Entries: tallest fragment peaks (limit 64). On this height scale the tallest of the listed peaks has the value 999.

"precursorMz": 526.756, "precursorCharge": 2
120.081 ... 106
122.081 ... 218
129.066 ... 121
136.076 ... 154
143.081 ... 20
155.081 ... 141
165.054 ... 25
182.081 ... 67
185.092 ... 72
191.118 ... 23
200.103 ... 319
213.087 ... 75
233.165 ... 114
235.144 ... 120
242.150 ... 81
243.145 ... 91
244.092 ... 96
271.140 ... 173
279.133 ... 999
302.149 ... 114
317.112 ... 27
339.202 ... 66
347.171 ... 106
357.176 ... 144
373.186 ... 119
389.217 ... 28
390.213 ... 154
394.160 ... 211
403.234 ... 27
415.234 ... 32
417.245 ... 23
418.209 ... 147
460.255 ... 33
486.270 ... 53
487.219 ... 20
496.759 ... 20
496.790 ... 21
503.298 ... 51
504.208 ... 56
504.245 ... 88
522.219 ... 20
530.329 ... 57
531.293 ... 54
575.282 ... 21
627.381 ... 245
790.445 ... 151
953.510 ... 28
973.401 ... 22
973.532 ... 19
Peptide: GAAAFIQDPY (0.99)
Formula: C49H69N11O15
Theoretical neutral mass: 1051.4975 Da
Bonds covered: 8 of 9
Species: Spironucleus salmonicida
Measured neutral mass: 1051.497 Da
Residues whose order the peaks leave open: G1-A2
Annotation:
m/z 120.08: immonium F
m/z 129.07: b2
m/z 136.08: immonium Y
m/z 143.08: int AA
m/z 182.08: y1
m/z 185.09: int DP-CO
m/z 200.10: b3
m/z 213.09: int DP
m/z 242.15: int IQ
m/z 243.15: a4
m/z 244.09: int QD
m/z 271.14: b4
m/z 279.13: y2
m/z 357.18: int IQD
m/z 389.22: int FIQ
m/z 390.21: a5
m/z 394.16: y3
m/z 403.23: int AAFI
m/z 418.21: b5
m/z 460.26: int AFIQ
m/z 503.30: a6
m/z 504.21: y4-H2O
m/z 504.25: int FIQD
m/z 522.22: y4
m/z 531.29: b6
Further peaks fit a co-eluting peptide: VYYPLLER (2+, m/z 526.79): y3 417.25, y4 530.33, y5 627.38, y6 790.45, y7 953.51

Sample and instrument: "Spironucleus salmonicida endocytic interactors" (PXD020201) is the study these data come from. Taxon: Spironucleus salmonicida. Sample conditions: extract: native anti-HA co-immunoprecipitation eluate. Digested with trypsin. Data were collected on Orbitrap Fusion Lumos.